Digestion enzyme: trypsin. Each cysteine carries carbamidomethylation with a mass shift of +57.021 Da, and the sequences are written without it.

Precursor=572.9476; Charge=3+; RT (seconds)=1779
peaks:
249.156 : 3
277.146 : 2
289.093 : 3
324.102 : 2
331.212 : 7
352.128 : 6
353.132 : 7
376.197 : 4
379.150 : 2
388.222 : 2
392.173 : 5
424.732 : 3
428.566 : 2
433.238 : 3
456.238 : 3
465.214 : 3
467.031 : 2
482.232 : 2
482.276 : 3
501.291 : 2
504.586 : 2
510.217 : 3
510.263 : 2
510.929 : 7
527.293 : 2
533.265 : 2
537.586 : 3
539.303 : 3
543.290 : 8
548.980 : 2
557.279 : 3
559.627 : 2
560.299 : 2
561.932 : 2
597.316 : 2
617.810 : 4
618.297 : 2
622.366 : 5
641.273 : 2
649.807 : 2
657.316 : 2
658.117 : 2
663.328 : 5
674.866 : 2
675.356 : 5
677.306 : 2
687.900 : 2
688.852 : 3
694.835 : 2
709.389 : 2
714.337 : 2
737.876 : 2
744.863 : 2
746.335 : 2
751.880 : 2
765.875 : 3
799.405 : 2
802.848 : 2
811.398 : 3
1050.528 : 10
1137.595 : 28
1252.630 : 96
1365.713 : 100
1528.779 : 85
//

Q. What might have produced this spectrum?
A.
1. GMYLDSSVIAHPDRR, 99%

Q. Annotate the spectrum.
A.
y2+: 331.21
b3+: 352.13
y6++: 376.20
b4+: 465.21
y8++: 482.28
y13+++: 510.26
y4+: 543.29
y10-H2O++: 560.30
y11-H2O++: 617.81
y11-NH3++: 618.30
y5-NH3+: 663.33
y10+: 1137.60
y11+: 1252.63
y12+: 1365.71
y13+: 1528.78